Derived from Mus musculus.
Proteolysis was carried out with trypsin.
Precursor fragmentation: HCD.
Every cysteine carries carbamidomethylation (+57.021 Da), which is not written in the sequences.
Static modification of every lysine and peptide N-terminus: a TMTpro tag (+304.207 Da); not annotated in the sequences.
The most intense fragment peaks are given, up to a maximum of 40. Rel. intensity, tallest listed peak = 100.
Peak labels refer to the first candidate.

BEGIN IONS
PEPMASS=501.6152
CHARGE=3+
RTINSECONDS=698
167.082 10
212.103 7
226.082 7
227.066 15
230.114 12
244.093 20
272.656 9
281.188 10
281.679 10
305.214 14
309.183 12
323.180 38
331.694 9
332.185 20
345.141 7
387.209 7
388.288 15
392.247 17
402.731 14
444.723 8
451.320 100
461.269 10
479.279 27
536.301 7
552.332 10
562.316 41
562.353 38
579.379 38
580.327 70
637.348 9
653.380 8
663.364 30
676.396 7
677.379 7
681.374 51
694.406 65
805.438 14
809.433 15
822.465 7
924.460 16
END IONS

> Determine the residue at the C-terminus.
Lysine (K)

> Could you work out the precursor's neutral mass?
The neutral mass is 1501.824 Da, from (m/z − 1.00728) × 3.

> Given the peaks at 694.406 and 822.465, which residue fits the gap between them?
That is a gap of 128.059, so it matches glutamine (Q) (residue mass 128.059).

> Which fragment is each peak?
451.320 = y1 +K | 579.379 = y2 +Q | 694.406 = y3 +D | 822.465 = y4 +Q | 392.247 = b1 +S | 479.279 = b2 +S | 580.327 = b3 +T | 681.374 = b4 +T | 809.433 = b5 +Q | 924.460 = b6 +D | 562.353 = y2-NH3 | 281.679 = y2-NH3²⁺ | 676.396 = y3-H2O | 677.379 = y3-NH3 | 805.438 = y4-NH3 | 402.731 = y4-H2O²⁺ | 461.269 = b2-H2O | 562.316 = b3-H2O | 663.364 = b4-H2O | 552.332 = a3 | 653.380 = a4 | 212.103 = int. TQ-H2O | 230.114 = int. TQ | 244.093 = int. QD | 345.141 = int. TQD | 305.214 = cleaved tag

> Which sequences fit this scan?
{"SSTTQDQK": "high"}